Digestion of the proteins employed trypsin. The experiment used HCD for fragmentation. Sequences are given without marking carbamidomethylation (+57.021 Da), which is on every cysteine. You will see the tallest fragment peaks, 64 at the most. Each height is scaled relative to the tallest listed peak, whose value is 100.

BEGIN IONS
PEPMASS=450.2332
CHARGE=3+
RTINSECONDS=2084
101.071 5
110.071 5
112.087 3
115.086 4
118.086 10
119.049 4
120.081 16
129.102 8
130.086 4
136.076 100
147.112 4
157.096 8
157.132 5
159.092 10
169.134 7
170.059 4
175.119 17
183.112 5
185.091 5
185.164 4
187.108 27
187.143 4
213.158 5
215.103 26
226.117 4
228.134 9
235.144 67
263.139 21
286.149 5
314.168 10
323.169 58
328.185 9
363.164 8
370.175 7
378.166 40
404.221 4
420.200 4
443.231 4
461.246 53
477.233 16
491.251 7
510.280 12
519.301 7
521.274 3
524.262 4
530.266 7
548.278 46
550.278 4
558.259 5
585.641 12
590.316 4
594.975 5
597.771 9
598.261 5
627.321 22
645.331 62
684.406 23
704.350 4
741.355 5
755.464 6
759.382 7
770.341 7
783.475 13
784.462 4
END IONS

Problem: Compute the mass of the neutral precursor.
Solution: With 1.00728 as the proton mass, (m/z − 1.00728) × 3 = 1347.678 Da.

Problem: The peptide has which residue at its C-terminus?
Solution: R, arginine.

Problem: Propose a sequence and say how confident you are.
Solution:
1. YVDVLNPSGTQR (prob. 99%)

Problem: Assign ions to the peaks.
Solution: 175.119 y1 +R, 404.221 y3 +TQ, 461.246 y4 +G, 548.278 y5 +S, 645.331 y6 +P, 323.169 y6(2+), 263.139 b2 +YV, 378.166 b3 +D, 477.233 b4 +V, 590.316 b5 +L, 286.149 y2-17, 443.231 y4-18, 530.266 y5-18, 627.321 y6-18, 235.144 a2, 157.096 int(PS-28), 185.091 int(PS), 185.164 int(VL-28), 187.108 int(VD-28), 213.158 int(VL), 215.103 int(VD), 228.134 int(LN), 314.168 int(VDV), 328.185 int(DVL), 101.071 Imm-Q, 112.087 Imm-R-17, 136.076 Imm-Y

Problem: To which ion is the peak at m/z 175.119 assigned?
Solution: The m/z 175.119 peak is y1, meaning the last residue (R), charge 1+.